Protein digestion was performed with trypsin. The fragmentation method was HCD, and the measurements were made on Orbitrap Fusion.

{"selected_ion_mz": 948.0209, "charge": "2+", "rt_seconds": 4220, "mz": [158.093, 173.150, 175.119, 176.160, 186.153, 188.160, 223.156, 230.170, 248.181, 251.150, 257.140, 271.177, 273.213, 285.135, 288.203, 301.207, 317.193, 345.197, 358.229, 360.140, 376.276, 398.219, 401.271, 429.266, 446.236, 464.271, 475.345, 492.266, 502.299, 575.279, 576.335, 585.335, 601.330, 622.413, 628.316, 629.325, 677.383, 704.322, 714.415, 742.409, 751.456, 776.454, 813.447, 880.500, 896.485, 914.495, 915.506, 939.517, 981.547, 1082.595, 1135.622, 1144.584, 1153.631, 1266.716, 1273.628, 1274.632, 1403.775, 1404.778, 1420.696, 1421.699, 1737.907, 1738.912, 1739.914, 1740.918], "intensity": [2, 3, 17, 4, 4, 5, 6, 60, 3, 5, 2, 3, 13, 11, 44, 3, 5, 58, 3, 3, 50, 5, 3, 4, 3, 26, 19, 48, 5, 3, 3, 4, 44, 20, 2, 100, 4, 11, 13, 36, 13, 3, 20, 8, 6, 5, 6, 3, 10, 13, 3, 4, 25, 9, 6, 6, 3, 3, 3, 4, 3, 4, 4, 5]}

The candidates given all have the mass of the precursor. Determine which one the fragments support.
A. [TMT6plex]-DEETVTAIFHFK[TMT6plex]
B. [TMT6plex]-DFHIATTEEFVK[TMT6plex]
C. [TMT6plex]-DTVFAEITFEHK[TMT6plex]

The answer is B, [TMT6plex]-DFHIATTEEFVK[TMT6plex]. A count of matched b and y ions gives 3 for A, 19 for B and 4 for C.

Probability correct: 99%
Ion assignments: {"629.325": "b(3)", "230.170": "cleaved tag", "345.197": "b(1)", "376.276": "y(1)", "492.266": "b(2)", "601.330": "a(3)", "742.409": "b(4)", "464.271": "a(2)", "1153.631": "y(8)", "622.413": "y(3)", "813.447": "b(5)", "475.345": "y(2)", "1082.595": "y(7)", "751.456": "y(4)", "714.415": "a(4)", "285.135": "internal FH", "981.547": "y(6)", "1266.716": "y(9)", "880.500": "y(5)", "1274.632": "b(9) 13C", "223.156": "internal HI-28", "1273.628": "b(9)", "896.485": "b(6)-18", "398.219": "internal FHI", "914.495": "b(6)", "251.150": "internal HI", "1144.584": "b(8)", "1421.699": "b(10) 13C", "1404.778": "y(10) 13C", "360.140": "internal TEE", "1420.696": "b(10)", "1135.622": "y(8)-18", "1403.775": "y(10)", "628.316": "b(9)-18(2+)", "257.140": "internal FH-28"}